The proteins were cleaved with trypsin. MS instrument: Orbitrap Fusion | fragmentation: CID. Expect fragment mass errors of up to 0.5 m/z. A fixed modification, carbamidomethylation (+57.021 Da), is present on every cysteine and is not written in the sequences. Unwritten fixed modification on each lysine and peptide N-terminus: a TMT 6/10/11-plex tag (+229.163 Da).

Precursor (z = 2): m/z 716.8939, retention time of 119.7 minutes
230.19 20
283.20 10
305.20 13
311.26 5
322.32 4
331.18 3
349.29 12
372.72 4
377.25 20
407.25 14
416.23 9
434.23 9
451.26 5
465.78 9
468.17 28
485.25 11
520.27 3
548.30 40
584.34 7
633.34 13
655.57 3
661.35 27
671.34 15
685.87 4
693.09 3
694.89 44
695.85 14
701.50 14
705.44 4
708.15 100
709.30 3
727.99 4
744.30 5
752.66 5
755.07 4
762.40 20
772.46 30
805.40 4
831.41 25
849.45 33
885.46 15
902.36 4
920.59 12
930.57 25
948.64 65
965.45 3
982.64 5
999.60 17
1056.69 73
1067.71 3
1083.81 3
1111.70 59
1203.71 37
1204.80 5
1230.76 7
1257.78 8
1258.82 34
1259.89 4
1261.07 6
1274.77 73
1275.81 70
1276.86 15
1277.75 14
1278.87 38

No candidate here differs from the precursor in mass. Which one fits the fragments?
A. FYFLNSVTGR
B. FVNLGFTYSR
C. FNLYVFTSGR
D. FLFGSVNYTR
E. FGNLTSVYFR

(E)
Looking at matched b and y ions, we get 4 for A, 3 for B, 3 for C, 4 for D and 17 for E.

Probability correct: 0.99
Annotation: 322.32 = y2 +FR | 485.25 = y3 +Y | 584.34 = y4 +V | 671.34 = y5 +S | 772.46 = y6 +T | 885.46 = y7 +L | 999.60 = y8 +N | 1056.69 = y9 +G | 377.25 = b1 +F | 434.23 = b2 +G | 548.30 = b3 +N | 661.35 = b4 +L | 762.40 = b5 +T | 849.45 = b6 +S | 948.64 = b7 +V | 1111.70 = b8 +Y | 1258.82 = b9 +F | 305.20 = y2-17 | 468.17 = y3-17 | 982.64 = y8-17 | 416.23 = b2-18 | 744.30 = b5-18 | 831.41 = b6-18 | 930.57 = b7-18 | 349.29 = a1 | 633.34 = a4 | 920.59 = a7 | 1230.76 = a9 | 708.15 = p-18^2 | 1259.89 = b9 isotope